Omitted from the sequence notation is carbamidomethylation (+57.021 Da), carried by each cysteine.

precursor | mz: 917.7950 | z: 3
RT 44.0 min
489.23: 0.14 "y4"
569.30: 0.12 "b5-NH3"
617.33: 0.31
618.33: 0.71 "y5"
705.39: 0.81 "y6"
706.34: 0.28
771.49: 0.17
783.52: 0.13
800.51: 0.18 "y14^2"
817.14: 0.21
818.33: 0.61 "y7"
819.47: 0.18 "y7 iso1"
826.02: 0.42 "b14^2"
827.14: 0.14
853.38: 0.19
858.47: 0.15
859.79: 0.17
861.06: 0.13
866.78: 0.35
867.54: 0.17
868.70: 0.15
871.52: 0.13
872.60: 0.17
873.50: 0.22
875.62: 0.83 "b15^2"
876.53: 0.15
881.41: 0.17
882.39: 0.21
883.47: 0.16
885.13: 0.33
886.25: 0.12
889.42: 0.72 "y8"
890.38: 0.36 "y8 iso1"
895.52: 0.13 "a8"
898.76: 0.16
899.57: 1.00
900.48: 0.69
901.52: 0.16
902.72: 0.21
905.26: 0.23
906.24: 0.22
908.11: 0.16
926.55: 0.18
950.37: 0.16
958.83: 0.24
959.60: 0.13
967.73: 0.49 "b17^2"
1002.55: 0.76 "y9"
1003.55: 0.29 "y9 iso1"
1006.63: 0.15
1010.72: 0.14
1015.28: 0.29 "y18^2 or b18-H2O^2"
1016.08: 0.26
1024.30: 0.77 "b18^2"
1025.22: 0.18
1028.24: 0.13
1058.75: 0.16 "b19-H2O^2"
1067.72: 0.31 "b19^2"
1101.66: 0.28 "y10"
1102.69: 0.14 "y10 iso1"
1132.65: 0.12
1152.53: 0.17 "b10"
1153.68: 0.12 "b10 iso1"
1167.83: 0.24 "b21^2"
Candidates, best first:
1. NQTLEHTVTQQQNQVLALSEANER 90%
Chemical formula: C113H187N37O43; Mass error: +1.8 ppm; Intensity explained: 51%; Cleavages seen: 9 of 23; Taxon: Chlamydomonas reinhardtii; Stretches of unproven order: N1-Q10, Q11-Q14, N22-R24

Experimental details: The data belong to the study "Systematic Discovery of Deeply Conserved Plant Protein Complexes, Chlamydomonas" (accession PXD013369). The sample was sourced from Chlamydomonas reinhardtii. Peptides were produced with trypsin as the protease. MS/MS fragmentation: CID. The fragment scans are low resolution (about ±0.5 m/z).